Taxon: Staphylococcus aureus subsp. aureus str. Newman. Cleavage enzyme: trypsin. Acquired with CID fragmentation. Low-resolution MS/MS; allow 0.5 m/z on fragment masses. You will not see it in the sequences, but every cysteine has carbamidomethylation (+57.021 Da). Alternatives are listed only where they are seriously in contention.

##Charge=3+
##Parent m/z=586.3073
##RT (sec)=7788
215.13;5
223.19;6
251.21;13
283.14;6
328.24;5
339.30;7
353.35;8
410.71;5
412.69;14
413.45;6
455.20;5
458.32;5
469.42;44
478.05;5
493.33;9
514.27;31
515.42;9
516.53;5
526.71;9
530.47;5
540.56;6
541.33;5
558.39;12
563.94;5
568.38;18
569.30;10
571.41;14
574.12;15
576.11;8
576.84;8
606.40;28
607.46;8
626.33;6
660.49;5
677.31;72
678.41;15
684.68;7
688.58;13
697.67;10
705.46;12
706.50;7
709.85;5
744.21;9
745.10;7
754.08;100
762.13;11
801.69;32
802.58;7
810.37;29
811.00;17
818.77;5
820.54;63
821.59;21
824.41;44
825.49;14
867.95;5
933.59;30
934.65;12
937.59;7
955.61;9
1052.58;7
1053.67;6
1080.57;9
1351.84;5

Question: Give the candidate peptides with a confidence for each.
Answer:
  HLLEIVDLFYSRDH: secure

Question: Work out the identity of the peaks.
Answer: 514.27 [y4] | 677.31 [y5] | 339.30 [y5^2] | 824.41 [y6] | 412.69 [y6^2] | 937.59 [y7] | 469.42 [y7^2] | 1052.58 [y8] | 526.71 [y8^2] | 697.67 [y11^2] | 754.08 [y12^2] | 810.37 [y13^2] | 251.21 [b2] | 493.33 [b4] | 606.40 [b5] | 705.46 [b6] | 353.35 [b6^2] | 820.54 [b7] | 410.71 [b7^2] | 933.59 [b8] | 1080.57 [b9] | 744.21 [b12^2] | 801.69 [b13^2] | 688.58 [y11-H2O^2] | 458.32 [b8-H2O^2] | 223.19 [a2] | 515.42 [y4 isotope] | 607.46 [b5 isotope] | 678.41 [y5 isotope] | 821.59 [b7 isotope] | 825.49 [y6 isotope] | 934.65 [b8 isotope] | 1053.67 [y8 isotope]